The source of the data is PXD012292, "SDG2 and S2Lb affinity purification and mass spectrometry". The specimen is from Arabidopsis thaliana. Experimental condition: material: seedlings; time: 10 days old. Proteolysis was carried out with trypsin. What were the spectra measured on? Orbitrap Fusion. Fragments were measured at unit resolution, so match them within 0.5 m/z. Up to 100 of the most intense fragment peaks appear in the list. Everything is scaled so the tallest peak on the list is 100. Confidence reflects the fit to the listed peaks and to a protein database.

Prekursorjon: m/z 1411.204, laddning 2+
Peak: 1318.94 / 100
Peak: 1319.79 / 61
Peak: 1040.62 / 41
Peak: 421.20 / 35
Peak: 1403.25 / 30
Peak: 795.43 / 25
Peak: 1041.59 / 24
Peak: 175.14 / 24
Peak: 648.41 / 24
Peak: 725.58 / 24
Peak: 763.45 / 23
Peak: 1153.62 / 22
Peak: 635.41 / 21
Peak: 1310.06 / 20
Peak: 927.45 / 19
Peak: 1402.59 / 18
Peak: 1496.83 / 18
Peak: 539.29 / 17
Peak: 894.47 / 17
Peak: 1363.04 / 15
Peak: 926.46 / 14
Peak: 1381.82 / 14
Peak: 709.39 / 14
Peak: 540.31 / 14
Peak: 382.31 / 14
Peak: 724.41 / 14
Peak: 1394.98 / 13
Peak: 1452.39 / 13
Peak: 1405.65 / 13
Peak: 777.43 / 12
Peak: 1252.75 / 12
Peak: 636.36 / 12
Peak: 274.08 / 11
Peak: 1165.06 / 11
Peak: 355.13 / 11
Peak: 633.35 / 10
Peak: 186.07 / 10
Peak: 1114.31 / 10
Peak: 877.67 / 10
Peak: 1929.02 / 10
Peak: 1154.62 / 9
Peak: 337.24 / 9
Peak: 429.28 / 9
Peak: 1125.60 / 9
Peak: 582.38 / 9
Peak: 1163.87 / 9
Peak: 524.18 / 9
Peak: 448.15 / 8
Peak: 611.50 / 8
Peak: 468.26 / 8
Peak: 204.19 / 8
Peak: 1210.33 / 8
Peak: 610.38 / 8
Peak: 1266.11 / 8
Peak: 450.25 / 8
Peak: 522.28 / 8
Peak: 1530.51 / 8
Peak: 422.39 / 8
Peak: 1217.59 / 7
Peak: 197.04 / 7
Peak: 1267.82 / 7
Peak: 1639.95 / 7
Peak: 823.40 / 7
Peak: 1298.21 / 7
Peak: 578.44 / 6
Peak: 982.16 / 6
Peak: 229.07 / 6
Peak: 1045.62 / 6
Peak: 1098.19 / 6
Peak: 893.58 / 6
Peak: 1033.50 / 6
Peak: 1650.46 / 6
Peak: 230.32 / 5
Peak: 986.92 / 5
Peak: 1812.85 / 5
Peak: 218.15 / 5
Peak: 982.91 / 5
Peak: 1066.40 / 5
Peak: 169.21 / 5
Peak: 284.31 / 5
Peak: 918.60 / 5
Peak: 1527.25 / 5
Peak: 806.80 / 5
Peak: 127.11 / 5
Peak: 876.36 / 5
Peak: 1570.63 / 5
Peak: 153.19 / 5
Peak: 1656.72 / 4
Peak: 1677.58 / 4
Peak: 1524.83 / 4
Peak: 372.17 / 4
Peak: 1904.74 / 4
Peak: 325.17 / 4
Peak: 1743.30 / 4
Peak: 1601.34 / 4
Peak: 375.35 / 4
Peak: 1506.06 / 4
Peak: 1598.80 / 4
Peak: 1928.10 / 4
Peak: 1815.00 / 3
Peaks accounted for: 169.21 (b2-NH3) | 175.14 (y1) | 186.07 (b2) | 274.08 (y2) | 382.31 (b4) | 421.20 (y3 or b5-H2O) | 522.28 (b6-H2O) | 540.31 (b6) | 635.41 (b7-H2O) | 648.41 (y5) | 724.41 (b8) | 763.45 (y6) | 777.43 (b9-H2O) | 795.43 (b9) | 894.47 (b10) | 926.46 (y7) | 1040.62 (y8) | 1041.59 (y8 13C) | 1153.62 (y9) | 1154.62 (y9 13C) | 1252.75 (y10) | 1318.94 (y24 2+) | 1381.82 (y11) | 1496.83 (y12) | 1812.85 (y15)
Top candidate: GQPVGTLAAVDNTTDEVLNYDQVFVR, confident
PTMs: none | Elemental formula: C123H193N33O43 | Calculated mass: 2820.3930 Da | Matched intensity: 44% | Backbone bonds with an ion: 17 of 25 | Measured neutral mass: 2820.393 Da